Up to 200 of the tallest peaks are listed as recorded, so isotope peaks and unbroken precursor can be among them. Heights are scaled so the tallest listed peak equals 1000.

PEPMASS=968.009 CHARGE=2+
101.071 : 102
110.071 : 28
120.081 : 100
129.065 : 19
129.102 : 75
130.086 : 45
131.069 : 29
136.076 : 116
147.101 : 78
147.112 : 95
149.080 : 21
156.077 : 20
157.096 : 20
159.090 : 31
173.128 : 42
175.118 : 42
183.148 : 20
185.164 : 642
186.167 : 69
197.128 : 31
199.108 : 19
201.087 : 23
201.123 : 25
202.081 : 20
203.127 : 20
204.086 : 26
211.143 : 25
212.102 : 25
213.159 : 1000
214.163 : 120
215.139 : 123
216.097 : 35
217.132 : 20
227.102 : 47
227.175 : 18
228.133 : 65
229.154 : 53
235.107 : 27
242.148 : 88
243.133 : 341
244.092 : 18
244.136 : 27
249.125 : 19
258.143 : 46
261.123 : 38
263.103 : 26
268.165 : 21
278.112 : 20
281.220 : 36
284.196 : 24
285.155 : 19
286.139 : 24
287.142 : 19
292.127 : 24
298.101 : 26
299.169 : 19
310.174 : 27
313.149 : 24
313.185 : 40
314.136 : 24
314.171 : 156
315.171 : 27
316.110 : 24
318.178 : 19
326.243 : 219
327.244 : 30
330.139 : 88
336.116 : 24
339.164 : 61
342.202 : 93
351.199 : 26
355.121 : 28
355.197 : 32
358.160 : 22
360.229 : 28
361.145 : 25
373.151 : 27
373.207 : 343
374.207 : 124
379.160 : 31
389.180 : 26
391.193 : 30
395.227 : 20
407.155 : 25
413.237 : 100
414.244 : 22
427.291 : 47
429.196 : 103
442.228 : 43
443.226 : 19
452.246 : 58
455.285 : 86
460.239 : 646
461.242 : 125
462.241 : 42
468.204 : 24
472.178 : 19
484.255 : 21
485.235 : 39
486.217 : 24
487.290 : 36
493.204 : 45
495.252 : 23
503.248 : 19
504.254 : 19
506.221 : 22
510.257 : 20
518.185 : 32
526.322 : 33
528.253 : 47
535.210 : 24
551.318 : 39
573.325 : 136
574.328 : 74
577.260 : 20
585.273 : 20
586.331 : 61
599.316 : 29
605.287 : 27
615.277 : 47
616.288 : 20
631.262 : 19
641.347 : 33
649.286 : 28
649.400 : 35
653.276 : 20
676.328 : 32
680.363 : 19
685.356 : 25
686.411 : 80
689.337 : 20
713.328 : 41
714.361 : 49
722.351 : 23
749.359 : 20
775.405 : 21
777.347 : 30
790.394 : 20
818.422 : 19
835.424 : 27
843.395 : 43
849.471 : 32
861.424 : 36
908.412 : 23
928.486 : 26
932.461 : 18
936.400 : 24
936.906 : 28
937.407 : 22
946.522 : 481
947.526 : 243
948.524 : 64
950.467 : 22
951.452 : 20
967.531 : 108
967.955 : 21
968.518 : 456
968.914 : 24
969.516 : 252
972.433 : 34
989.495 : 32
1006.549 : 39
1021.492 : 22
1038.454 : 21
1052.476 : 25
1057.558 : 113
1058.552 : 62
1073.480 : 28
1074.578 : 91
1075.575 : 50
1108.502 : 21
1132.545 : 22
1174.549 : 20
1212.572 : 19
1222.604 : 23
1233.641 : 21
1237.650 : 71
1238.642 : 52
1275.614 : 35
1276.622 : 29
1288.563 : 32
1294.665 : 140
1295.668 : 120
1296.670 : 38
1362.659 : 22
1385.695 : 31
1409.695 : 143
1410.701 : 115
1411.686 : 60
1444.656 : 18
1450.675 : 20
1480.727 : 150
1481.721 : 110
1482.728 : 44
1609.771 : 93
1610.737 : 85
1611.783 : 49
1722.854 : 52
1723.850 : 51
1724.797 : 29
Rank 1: IVLEADGYQPYLISPEK
P(correct): 0.99
Molecular formula: C90H139N19O28; Bond coverage: 14 of 16; Residues the ladder does not order: I1-V2, P15-E16
Peaks accounted for: b2 213.159, y4 460.239, a2 185.164, y8 946.522, y3 373.207, LE internal 243.133, y8 13C 947.526, b3 326.243, LEA internal 314.171, y13 1480.727, y12 1409.695, y11 1294.665, y5 573.325, y4 13C 461.242, PYL internal 374.207, LE-CO internal 215.139, y11 13C 1295.668, b2 13C 214.163, imm(Y) 136.076, y12 13C 1410.701, y9-NH3 1057.558, y13 13C 1481.721, LEAD internal 429.196, imm(Q) 101.071, VLEA internal 413.237, y1 147.112, VLE internal 342.202, y14 1609.771, y9 1074.578, b4 455.285, y6 686.411, y1-H2O 129.102, y5 13C 574.328, y10 1237.650, a2 13C 186.167, y8 13C2 948.524, y9-NH3 13C 1058.552, y15 1722.854, y15 13C 1723.850, y9 13C 1075.575, PE internal 227.102, a4 427.291, y2-H2O 258.143, y1-NH3 130.086, y13 13C2 1482.728, y4-H2O 442.228, y4 13C2 462.241, IS-CO internal 173.128, y11 13C2 1296.670, PY internal 261.123, PYLI internal 487.290, b6 641.347, b5 526.322, y3-H2O 355.197, b9 989.495, y7 849.471, b3 13C 327.244, LE internal 13C 244.136, YQP internal 389.180, ADGY internal 407.155, IS internal 201.123, DGY internal 336.116, YQ internal 292.127, SPE internal 314.136, EA internal 201.087, VLEA internal 13C 414.244, b7-H2O 680.363, PE-CO internal 199.108, y4-H2O 13C 443.226, LI internal 227.175, ADG internal 244.092

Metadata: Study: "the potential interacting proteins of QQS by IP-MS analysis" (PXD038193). This sample is of Arabidopsis thaliana origin. Sample details: material: anthers; time: flower stage 12-15; genotype: QQS overexpression (35S:QQS-GFP); extract: anti-GFP immunoprecipitation. Digestion of the proteins employed trypsin. Fragment spectra were generated by HCD and measured on LTQ.